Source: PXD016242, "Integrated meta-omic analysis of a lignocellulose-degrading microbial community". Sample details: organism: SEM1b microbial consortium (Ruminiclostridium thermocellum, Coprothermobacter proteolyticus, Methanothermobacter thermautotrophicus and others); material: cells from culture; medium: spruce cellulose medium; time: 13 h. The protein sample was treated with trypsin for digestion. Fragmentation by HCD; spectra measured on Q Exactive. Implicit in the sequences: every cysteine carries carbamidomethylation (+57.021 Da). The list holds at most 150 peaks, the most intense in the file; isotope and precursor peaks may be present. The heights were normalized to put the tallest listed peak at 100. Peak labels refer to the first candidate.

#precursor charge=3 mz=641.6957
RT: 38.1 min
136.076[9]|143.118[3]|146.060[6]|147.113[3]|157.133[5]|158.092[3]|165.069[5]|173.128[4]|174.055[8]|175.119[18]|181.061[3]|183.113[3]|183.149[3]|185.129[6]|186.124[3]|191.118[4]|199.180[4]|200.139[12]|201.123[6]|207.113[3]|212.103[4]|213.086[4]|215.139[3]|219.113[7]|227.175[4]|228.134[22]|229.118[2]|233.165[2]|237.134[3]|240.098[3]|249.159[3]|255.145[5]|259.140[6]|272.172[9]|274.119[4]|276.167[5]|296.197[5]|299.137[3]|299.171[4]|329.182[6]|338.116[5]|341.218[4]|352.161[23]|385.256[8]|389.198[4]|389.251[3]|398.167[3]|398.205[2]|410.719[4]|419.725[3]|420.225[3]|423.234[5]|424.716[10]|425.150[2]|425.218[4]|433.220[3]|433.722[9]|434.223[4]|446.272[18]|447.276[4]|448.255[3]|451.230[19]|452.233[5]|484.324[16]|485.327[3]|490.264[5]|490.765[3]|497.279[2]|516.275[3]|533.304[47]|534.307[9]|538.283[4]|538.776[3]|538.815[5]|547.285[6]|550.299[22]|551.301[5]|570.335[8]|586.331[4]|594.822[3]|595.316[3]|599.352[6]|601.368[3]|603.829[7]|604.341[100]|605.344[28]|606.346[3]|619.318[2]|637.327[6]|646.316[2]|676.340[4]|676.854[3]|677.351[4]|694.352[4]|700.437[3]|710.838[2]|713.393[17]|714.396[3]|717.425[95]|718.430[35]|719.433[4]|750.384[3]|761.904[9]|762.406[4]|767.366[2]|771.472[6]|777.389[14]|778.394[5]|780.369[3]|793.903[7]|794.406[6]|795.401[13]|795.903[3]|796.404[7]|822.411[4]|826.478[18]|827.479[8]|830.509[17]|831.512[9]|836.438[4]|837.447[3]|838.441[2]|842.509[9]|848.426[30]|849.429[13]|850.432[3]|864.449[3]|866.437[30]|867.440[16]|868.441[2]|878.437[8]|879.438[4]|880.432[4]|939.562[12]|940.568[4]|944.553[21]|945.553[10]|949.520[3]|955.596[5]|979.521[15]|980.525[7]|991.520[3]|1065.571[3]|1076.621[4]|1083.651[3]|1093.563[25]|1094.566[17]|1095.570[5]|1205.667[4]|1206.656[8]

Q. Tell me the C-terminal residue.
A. R, that is, arginine.

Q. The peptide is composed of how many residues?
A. 19 residues.

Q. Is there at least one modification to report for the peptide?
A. No, none.

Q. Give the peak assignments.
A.
* 175.119 = y1 +R
* 276.167 = y2 +T
* 389.251 = y3 +L
* 446.272 = y4 +G
* 533.304 = y5 +S
* 604.341 = y6 +A
* 717.425 = y7 +L
* 830.509 = y8 +I
* 944.553 = y9 +N
* 352.161 = b3 +VDH
* 451.230 = b4 +V
* 550.299 = b5 +V
* 637.327 = b6 +S
* 694.352 = b7 +G
* 795.401 = b8 +T
* 398.205 = b8^2
* 866.437 = b9 +A
* 433.722 = b9^2
* 979.521 = b10 +L
* 490.264 = b10^2
* 1093.563 = b11 +N
* 547.285 = b11^2
* 1206.656 = b12 +I
* 603.829 = b12^2
* 158.092 = y1-NH3
* 259.140 = y2-NH3
* 186.124 = y3-H2O^2
* 516.275 = y5-NH3
* 586.331 = y6-H2O
* 433.220 = b4-H2O
* 619.318 = b6-H2O
* 676.340 = b7-H2O
* 777.389 = b8-H2O
* 389.198 = b8-H2O^2
* 848.426 = b9-H2O
* 424.716 = b9-H2O^2
* 538.283 = b11-H2O^2
* 538.776 = b11-NH3^2
* 594.822 = b12-H2O^2
* 595.316 = b12-NH3^2
* 423.234 = a4
* 838.441 = a9
* 1065.571 = a11
* 157.133 = internal AL-CO
* 185.129 = internal AL
* 199.180 = internal IL-CO
* 200.139 = internal LN-CO
* 215.139 = internal LT
* 227.175 = internal IL
* 228.134 = internal LN
* 237.134 = internal HV
* 299.171 = internal ALN
* 329.182 = internal LASG
* 341.218 = internal LNI
* 425.218 = b9-H2O^2 isotope
* 434.223 = b9^2 isotope
* 447.276 = y4 isotope
* 452.233 = b4 isotope
* 490.765 = b10^2 isotope
* 534.307 = y5 isotope
* 551.301 = b5 isotope
* 605.344 = y6 isotope
* 606.346 = y6 2nd isotope
* 718.430 = y7 isotope
* 719.433 = y7 2nd isotope
* 778.394 = b8-H2O isotope
* 796.404 = b8 isotope
* 831.512 = y8 isotope
* 849.429 = b9-H2O isotope
* 850.432 = b9-H2O 2nd isotope
* 867.440 = b9 isotope
* 868.441 = b9 2nd isotope
* 945.553 = y9 isotope
* 980.525 = b10 isotope
* 1094.566 = b11 isotope
* 1095.570 = b11 2nd isotope

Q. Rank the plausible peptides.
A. VDHVVSGTALNILASGLTR
Est. probability: 99%

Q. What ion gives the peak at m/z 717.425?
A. At m/z 717.425 the ion is y7, which denotes the last 7 residues (LASGLTR), charge 1+.

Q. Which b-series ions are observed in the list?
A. b3, b4, b5, b6, b7, b8, b9, b10, b11 and b12.

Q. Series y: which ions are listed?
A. y1, y2, y3, y4, y5, y6, y7, y8 and y9.